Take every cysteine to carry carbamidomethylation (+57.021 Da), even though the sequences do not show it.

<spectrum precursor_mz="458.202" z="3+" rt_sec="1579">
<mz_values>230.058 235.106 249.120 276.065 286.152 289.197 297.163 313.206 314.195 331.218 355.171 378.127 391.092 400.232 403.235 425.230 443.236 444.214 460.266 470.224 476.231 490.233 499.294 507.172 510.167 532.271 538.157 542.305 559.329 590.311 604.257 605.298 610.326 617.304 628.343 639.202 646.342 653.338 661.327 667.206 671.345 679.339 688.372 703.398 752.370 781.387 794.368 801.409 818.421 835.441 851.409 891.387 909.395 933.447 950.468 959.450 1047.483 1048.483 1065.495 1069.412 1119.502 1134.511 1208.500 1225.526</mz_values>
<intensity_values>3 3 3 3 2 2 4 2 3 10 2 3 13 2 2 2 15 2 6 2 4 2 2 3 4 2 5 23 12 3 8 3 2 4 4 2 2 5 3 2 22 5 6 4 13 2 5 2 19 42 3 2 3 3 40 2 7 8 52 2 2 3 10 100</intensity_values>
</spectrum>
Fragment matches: 331.218: y2 +RR | 460.266: y3 +E | 559.329: y4 +V | 688.372: y5 +E | 835.441: y6 +F | 950.468: y7 +D | 1065.495: y8 +D | 1225.526: y9 +C | 538.157: b4 | 313.206: y2-H2O | 314.195: y2-NH3 | 443.236: y3-NH3 | 542.305: y4-NH3 | 671.345: y5-NH3 | 818.421: y6-NH3 | 933.447: y7-NH3 | 1047.483: y8-H2O | 1208.500: y9-NH3 | 604.257: y9-H2O++ | 510.167: a4 | 276.065: internal-CD | 286.152: internal-ER | 378.127: internal-DDF | 391.092: internal-CDD | 507.172: internal-DDFE | 1048.483: y8-H2O iso1
Likeliest peptide: FCDDFEVERR, confident
Elemental formula: C58H85N17O20S
Theoretical neutral mass: 1371.5877 Da
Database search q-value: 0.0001
Species: Caulobacter vibrioides
Observed mass: 1371.584 Da

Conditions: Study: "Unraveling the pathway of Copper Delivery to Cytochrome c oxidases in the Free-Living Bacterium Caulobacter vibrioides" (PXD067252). This one is from Caulobacter vibrioides NA1000. Conditions of this sample: strain: NA1000; material: whole cells. Protease used: trypsin. Mass spectrometer used: timsTOF Pro.